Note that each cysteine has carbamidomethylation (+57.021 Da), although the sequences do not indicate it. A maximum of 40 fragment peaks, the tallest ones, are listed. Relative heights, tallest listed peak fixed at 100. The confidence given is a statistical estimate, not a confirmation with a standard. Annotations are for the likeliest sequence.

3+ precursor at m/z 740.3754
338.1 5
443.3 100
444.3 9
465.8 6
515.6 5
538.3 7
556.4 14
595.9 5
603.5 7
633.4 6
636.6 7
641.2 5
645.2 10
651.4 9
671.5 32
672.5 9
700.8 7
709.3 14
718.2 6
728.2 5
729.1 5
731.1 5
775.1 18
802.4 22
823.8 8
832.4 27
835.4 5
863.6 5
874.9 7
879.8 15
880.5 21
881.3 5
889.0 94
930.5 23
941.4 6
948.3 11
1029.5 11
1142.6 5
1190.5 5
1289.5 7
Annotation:
m/z 443.3: y4
m/z 538.3: y5-H2O
m/z 556.4: y5
m/z 595.9: b11(2+)
m/z 645.2: b12(2+)
m/z 671.5: y6
m/z 709.3: b13(2+)
m/z 775.1: b14(2+)
m/z 802.4: y7
m/z 832.4: b15(2+)
m/z 835.4: b7
m/z 930.5: y8
m/z 1029.5: y9
Rank 1: SDLKDLYINGAVQMDLPGNR
ID confidence: confident, 99%
Theoretical neutral mass: 2218.1052 Da; From protein: Small ribosomal subunit protein eS7 (RPS7, Q8LJU5); Stretches of unproven order: S1-Y7, I8-A11, P17-R20

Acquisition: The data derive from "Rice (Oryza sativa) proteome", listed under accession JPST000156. The sample under study is from Oryza sativa. Recorded for this sample: material: undifferentiated cultured cells; extract: tryptic digest. For digestion, trypsin was used. Instrument: LTQ Orbitrap. MS2 resolution: low (0.5 m/z tolerance).